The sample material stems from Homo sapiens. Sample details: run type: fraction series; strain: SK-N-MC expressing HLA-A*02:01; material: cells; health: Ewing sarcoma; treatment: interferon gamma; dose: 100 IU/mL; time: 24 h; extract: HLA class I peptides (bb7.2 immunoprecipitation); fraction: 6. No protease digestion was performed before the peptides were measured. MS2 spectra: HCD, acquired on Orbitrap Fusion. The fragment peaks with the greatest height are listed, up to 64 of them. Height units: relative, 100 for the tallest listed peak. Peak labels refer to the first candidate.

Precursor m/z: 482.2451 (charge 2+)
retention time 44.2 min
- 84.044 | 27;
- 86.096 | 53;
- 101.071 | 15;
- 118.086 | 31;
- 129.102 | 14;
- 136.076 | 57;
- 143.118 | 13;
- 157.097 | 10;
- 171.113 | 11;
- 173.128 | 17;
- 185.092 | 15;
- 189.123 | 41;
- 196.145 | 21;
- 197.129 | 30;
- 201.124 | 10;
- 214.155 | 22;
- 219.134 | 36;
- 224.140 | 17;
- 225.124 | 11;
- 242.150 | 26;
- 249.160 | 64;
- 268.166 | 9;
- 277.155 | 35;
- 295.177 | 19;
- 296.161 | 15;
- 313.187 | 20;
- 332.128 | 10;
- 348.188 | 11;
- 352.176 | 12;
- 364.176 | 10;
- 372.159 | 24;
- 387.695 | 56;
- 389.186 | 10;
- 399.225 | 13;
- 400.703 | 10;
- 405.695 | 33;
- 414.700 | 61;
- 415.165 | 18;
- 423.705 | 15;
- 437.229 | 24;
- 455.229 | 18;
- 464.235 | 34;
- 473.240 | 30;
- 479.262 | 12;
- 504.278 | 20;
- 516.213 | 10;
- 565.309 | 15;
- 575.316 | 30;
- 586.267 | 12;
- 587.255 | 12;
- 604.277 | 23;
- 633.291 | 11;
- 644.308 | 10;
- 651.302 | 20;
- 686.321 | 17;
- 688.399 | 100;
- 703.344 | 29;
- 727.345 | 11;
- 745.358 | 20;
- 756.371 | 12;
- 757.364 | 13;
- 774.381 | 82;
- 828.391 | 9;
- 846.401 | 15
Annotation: 84.04 -> Imm-Q-NH3, 86.10 -> Imm-L/I, 101.07 -> a1, 118.09 -> y1, 201.12 -> y2-H2O, 214.16 -> a2, 219.13 -> y2, 224.14 -> b2-H2O, 225.12 -> b2-NH3, 242.15 -> b2, 295.18 -> b3-H2O, 296.16 -> b3-NH3, 313.19 -> b3, 332.13 -> int(PSM(ox)), 473.24 -> precursor-H2O^2+, 479.26 -> b5-H2O, 633.29 -> y6-H2O, 644.31 -> b6, 651.30 -> y6, 727.35 -> b7-H2O, 745.36 -> b7, 828.39 -> b8-H2O, 846.40 -> b8
Sequence: QLAPSM(ox)TTV [confident]
Modified residues: oxidation on M6; Mass error: +1.4 ppm; Explained intensity: 30%; Bond coverage: 5 of 8; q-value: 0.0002; Residues whose order the peaks leave open: Q1-L2, P4-M6
Probably mixed in: QLM(ox)SQVAVA, charge 2, m/z 481.75; its peaks: 189.12 -> y2, 389.19 -> b3, 604.28 -> b5, 703.34 -> b6, 774.38 -> b7